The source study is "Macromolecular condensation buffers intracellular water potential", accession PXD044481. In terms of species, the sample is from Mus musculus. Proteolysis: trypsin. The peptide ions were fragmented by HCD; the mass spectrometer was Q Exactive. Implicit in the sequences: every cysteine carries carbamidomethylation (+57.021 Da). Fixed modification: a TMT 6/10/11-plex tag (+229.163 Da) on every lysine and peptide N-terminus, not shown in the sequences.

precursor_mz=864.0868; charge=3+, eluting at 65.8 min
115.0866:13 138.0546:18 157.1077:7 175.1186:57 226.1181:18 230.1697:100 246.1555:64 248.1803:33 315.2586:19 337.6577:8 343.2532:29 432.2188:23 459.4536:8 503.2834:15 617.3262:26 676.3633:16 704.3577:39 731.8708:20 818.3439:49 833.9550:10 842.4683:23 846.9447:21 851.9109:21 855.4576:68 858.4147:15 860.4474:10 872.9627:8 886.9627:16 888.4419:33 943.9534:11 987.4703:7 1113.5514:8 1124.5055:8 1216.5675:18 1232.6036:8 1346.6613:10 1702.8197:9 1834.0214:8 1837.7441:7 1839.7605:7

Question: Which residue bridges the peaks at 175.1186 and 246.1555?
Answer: Subtraction gives 71.0369, which matches the residue mass of alanine (A) (71.0371).

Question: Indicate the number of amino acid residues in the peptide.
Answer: It has 19 residues.

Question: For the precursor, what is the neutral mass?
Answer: Multiplying (m/z − 1.00728) by 3 gives a neutral mass of 2589.239 Da.

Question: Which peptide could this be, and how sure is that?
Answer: LCNSPSPQMNGKPCEGEAR, 99%

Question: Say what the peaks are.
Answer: 230.1697 -> whole tag; 246.1555 -> y2; 175.1186 -> y1; 818.3439 -> y7; 704.3577 -> b4; 888.4419 -> b6; 343.2532 -> b1; 617.3262 -> b3; 432.2188 -> y4; 851.9109 -> y13^2+; 315.2586 -> a1; 226.1181 -> internal-PQ; 886.9627 -> b12^2+; 676.3633 -> a4; 858.4147 -> p-NH3^3+; 503.2834 -> b2; 943.9534 -> y15^2+; 860.4474 -> a6; 1346.6613 -> y10; 1702.8197 -> y13; 1113.5514 -> b8; 1124.5055 -> y18^2+; 987.4703 -> y16^2+; 157.1077 -> y1-H2O

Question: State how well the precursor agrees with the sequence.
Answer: m/z calculated: 864.0907. Resulting error: -4.5 ppm.